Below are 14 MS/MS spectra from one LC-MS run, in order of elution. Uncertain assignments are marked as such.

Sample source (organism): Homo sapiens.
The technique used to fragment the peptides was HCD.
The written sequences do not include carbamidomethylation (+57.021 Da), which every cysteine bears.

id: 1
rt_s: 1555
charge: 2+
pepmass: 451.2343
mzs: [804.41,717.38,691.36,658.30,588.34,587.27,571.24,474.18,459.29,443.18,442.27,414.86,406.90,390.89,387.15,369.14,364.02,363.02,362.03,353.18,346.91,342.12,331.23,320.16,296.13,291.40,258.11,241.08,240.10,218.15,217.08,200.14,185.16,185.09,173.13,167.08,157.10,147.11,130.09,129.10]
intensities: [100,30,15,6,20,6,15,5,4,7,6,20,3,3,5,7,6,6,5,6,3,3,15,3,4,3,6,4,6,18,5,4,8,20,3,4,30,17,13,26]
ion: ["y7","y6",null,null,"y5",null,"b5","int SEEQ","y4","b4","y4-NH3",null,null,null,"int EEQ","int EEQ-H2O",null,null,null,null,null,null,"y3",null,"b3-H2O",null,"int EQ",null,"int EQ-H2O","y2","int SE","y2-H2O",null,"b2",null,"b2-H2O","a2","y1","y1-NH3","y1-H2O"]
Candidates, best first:
1) PSEEQLAK 0.99
Chemical formula: C38H64N10O15
Precursor mass error: -1.3 ppm
Precursor neutral mass: 900.454 Da
Residues the ladder does not order: none

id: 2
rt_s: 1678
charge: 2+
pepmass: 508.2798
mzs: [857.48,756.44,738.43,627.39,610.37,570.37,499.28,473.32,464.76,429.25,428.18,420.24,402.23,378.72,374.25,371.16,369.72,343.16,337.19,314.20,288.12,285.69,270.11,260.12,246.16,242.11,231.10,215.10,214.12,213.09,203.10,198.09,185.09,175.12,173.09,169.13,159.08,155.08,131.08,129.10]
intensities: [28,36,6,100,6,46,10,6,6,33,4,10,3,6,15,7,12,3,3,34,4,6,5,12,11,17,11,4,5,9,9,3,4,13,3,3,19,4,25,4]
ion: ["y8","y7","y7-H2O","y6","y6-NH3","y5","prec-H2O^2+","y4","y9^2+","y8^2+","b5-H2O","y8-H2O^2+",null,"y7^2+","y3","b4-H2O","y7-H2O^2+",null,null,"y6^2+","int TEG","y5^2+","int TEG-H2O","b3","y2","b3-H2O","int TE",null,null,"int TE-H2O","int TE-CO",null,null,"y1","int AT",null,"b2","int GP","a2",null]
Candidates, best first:
1) SATEGPVKAR 0.99
Chemical formula: C42H74N14O15
Precursor mass error: -0.7 ppm
Precursor neutral mass: 1014.545 Da
Residues the ladder does not order: none

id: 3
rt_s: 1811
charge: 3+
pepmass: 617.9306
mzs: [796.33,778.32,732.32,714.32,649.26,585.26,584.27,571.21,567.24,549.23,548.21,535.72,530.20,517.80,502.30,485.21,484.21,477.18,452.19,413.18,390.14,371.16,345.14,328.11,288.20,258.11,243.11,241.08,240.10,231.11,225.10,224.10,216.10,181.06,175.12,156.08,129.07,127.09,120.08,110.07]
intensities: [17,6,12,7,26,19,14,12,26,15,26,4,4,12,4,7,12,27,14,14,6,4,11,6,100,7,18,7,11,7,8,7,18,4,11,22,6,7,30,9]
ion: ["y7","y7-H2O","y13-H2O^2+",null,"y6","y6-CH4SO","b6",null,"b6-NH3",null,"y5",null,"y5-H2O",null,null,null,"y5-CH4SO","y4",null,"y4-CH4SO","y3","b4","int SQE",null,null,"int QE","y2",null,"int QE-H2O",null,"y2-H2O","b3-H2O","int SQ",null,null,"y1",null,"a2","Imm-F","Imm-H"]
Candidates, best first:
1) GPSENVSQEQFTASM[Oxidation]SH 0.99
Chemical formula: C75H114N22O31S
Precursor mass error: -2.2 ppm
Precursor neutral mass: 1850.770 Da
Residues the ladder does not order: G1-E4, N5-V6, S7-Q10

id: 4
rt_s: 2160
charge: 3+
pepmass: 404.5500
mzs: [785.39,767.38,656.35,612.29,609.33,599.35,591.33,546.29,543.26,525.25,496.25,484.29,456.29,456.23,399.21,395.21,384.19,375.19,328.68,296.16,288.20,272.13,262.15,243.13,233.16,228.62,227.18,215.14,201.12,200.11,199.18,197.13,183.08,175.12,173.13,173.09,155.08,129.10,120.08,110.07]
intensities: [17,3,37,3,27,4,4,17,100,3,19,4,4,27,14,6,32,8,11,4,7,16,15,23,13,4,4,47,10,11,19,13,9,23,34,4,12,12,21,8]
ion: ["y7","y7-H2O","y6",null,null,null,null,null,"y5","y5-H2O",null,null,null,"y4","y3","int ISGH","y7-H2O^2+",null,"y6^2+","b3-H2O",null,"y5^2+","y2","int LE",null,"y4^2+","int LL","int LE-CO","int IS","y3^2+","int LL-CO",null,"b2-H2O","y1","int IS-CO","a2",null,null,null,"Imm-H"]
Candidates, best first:
1) Q[Deamidated]ALLEISGHSR 0.99
Chemical formula: C51H86N16O18
Precursor mass error: -2.0 ppm
Precursor neutral mass: 1210.628 Da
Residues the ladder does not order: Q1-L4

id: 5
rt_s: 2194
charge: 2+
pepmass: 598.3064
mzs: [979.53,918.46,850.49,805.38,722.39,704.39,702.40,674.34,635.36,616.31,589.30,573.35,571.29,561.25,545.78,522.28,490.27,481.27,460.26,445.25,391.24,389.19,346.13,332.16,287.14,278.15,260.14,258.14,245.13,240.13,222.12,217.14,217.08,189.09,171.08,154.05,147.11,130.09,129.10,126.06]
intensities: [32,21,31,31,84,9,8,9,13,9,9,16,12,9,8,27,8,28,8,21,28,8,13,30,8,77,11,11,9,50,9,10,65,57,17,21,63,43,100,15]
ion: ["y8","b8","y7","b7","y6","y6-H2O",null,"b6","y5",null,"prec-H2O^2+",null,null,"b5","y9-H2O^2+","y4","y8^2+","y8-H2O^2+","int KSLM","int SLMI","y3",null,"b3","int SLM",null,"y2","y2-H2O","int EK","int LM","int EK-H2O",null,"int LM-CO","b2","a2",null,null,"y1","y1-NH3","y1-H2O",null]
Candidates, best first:
1) SEEKSLMIMK 0.99
Chemical formula: C50H90N12O17S2
Precursor mass error: -0.5 ppm
Precursor neutral mass: 1194.598 Da
Residues the ladder does not order: S1-E2

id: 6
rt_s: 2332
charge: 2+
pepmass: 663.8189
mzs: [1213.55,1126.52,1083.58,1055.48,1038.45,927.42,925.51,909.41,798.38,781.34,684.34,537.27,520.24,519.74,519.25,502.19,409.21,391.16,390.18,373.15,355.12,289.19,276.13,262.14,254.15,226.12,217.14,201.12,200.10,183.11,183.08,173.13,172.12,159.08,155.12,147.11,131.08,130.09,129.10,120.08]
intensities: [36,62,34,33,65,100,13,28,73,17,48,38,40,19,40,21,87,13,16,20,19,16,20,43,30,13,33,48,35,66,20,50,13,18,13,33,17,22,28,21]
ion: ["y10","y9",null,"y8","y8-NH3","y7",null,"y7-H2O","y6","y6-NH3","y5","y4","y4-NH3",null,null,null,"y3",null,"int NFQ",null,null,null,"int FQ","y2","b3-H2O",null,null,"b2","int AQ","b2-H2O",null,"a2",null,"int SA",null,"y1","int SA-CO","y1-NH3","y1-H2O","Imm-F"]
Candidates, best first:
1) LSAQENFQFDK 0.99
Chemical formula: C59H87N15O20
Precursor mass error: -1.5 ppm
Precursor neutral mass: 1325.623 Da
Residues the ladder does not order: none

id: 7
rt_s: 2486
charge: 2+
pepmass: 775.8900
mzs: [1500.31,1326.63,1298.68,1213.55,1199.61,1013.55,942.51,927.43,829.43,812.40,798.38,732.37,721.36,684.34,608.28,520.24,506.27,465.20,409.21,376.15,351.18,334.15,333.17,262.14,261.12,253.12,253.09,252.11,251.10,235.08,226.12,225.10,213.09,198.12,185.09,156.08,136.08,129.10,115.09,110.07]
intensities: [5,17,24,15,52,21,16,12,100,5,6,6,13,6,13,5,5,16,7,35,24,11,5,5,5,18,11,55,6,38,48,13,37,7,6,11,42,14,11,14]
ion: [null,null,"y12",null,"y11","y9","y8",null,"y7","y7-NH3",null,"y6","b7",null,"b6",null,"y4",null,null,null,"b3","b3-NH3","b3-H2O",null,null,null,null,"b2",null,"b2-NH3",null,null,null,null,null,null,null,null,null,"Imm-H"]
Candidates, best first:
1) NHVGEALPPEMVTR selected as M+1 0.90
Chemical formula: C66H108N20O21S
Precursor neutral mass: 1549.765 Da (M+1 peak)
Residues the ladder does not order: N1-H2, G4-E5, P9-E10, M11-R14
Looks chimeric with: PQLSAQENFQFDK [z=2] - 226.12 (b2) | 262.14 (y2) | 409.21 (y3) | 684.34 (y5) | 798.38 (y6) | 1213.55 (y10) | 1326.63 (y11)

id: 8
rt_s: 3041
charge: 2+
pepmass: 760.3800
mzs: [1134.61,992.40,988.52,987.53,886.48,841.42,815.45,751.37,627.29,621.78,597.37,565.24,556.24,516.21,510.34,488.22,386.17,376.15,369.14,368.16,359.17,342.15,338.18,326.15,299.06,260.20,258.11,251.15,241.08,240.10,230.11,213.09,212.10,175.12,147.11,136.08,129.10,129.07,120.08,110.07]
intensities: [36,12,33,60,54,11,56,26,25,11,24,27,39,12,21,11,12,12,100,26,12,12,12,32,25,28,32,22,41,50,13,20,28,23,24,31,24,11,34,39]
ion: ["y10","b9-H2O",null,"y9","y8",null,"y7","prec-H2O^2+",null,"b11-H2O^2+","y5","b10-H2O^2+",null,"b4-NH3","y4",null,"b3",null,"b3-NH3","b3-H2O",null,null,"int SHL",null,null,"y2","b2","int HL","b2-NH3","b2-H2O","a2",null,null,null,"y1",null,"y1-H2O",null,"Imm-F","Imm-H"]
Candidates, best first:
1) QEQFTASMSHLLK 0.99
Chemical formula: C66H106N18O21S
Precursor mass error: -3.0 ppm
Precursor neutral mass: 1518.745 Da
Residues the ladder does not order: Q1-E2, S7-M8, H10-L11

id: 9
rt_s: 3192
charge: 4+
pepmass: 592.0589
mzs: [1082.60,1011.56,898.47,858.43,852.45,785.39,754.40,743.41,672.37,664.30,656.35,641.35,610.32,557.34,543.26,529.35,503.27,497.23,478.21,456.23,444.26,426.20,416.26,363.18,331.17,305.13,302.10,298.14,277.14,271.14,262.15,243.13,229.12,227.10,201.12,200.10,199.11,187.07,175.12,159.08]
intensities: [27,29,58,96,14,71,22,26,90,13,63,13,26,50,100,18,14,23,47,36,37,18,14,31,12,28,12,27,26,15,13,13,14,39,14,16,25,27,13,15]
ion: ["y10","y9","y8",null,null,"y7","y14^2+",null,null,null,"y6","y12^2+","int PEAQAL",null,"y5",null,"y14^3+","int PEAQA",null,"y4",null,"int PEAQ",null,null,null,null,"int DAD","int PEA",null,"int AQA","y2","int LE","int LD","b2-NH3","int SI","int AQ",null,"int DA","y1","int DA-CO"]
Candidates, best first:
1) N[Deamidated]KSILDADPEAQALLEISGHSR 0.65
2) NKSILDADPEAQALLEISGHSR selected as M+1 0.25
The extra dalton could be deamidation or an isotope peak.
Precursor neutral mass: 2364.206 Da

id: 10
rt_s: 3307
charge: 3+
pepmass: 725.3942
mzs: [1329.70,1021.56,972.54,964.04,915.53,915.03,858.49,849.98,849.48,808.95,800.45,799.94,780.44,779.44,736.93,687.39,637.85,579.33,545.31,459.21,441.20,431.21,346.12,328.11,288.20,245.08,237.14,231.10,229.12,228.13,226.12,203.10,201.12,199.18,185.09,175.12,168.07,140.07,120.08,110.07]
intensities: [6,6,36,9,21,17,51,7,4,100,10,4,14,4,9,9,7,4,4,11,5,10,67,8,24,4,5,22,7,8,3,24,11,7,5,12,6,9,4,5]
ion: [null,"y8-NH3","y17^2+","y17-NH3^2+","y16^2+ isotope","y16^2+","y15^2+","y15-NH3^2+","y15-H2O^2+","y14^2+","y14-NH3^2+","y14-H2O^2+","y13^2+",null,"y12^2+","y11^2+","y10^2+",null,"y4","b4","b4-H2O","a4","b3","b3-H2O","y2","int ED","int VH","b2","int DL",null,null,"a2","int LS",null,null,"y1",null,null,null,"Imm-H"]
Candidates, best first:
1) TEDLVGSVVHVLSHRQELR 0.99
Chemical formula: C93H156N30O30
Precursor mass error: +0.2 ppm
Precursor neutral mass: 2173.161 Da
Residues the ladder does not order: T1-E2, H10-R15, Q16-E17

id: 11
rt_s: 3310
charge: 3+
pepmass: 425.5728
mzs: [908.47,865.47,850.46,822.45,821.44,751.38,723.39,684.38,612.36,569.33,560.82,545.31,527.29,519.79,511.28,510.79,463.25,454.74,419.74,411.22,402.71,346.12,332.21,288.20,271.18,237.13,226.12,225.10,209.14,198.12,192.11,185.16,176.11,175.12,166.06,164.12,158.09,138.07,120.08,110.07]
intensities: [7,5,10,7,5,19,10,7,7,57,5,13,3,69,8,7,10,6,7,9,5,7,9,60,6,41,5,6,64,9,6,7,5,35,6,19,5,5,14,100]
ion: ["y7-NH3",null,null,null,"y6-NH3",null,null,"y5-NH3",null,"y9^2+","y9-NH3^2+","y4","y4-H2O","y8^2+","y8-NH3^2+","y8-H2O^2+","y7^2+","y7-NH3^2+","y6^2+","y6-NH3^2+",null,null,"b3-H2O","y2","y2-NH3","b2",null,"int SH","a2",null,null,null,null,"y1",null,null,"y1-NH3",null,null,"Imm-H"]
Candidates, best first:
1) HVLSHRQELR 0.99
Chemical formula: C54H91N21O15
Precursor mass error: -3.0 ppm
Precursor neutral mass: 1273.697 Da
Residues the ladder does not order: H5-R6, Q7-E8

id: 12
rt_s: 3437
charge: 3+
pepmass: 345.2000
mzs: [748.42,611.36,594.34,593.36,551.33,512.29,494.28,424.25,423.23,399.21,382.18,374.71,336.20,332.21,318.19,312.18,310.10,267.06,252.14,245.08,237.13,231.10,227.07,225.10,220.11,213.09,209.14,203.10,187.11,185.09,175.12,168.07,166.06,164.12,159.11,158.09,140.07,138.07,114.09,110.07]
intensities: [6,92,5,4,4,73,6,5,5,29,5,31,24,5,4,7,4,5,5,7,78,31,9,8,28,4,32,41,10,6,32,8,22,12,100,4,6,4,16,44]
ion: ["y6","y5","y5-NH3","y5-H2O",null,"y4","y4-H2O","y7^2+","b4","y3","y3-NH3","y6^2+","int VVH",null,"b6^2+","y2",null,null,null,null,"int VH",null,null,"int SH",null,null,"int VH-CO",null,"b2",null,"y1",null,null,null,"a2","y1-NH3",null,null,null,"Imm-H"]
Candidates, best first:
1) SVVHVLSHR 0.99
Chemical formula: C45H76N16O12
Precursor mass error: -4.5 ppm
Precursor neutral mass: 1032.578 Da
Residues the ladder does not order: S1-V2

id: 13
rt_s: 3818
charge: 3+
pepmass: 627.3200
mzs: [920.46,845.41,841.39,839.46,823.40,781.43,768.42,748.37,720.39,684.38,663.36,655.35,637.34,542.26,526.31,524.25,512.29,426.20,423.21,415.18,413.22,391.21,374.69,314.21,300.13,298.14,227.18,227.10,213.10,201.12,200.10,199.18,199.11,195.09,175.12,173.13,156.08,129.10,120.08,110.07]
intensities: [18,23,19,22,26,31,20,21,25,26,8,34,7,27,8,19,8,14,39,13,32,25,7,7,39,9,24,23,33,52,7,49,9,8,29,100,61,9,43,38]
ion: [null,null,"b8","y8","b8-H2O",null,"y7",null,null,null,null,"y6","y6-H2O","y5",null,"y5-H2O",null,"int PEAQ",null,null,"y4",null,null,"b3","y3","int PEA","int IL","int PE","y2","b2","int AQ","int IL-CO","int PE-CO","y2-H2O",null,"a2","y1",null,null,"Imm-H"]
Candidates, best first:
1) SILDADPEAQALLEISGH selected as M+1 0.90
Chemical formula: C81H131N21O30
Precursor neutral mass: 1878.938 Da (M+1 peak)
Residues the ladder does not order: S1-I2, D4-E8, A9-Q10

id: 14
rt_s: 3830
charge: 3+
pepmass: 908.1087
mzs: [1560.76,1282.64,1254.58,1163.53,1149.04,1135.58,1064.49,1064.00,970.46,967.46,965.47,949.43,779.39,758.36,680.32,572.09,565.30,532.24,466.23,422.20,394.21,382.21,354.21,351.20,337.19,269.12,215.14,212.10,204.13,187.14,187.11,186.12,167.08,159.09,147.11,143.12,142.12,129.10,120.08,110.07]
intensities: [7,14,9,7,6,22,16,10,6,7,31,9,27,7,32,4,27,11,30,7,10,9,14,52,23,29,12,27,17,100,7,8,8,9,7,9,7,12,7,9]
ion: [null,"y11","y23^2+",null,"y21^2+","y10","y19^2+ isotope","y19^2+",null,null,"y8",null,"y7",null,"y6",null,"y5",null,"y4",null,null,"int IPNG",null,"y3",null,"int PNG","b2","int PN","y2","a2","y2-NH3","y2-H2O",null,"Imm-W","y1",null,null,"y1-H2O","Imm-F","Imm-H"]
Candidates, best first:
1) TIPNGLGMGGQHNYFGLWVDVDFGK 0.99
Chemical formula: C125H180N32O35S
Precursor mass error: +1.2 ppm
Precursor neutral mass: 2721.304 Da
Residues the ladder does not order: T1-I2, P3-N4, G5-L6, G7-Y14, G16-L17